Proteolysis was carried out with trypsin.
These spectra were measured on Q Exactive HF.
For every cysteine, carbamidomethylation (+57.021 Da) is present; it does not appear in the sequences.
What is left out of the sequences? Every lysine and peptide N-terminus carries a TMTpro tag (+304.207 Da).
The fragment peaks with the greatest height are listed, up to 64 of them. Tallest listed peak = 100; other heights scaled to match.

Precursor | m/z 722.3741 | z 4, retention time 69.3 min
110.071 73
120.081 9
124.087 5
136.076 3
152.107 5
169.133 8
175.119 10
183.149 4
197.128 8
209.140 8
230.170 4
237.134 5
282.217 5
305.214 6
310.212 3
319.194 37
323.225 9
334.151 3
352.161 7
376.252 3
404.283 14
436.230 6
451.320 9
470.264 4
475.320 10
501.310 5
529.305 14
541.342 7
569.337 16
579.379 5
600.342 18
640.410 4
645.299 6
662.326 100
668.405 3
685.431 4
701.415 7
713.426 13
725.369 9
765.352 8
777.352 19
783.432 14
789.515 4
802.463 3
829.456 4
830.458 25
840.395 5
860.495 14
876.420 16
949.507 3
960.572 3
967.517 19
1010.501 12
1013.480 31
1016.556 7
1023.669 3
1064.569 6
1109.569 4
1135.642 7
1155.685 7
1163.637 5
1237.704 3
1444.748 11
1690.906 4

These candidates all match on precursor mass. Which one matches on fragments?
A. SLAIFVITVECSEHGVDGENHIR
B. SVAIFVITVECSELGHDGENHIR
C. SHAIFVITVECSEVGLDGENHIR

C fits best. The b and y ion matches total 3 for A, 3 for B and 9 for C.

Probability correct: 0.99
Annotation: 175.119 = y1 | 725.369 = y6 | 840.395 = y7 | 1010.501 = y9 | 1109.569 = y10 | 529.305 = b2 | 600.342 = b3 | 713.426 = b4 | 860.495 = b5 | 1155.685 = b8-H2O | 501.310 = a2 | 685.431 = a4 | 110.071 = Imm-H | 120.081 = Imm-F | 305.214 = cleaved tag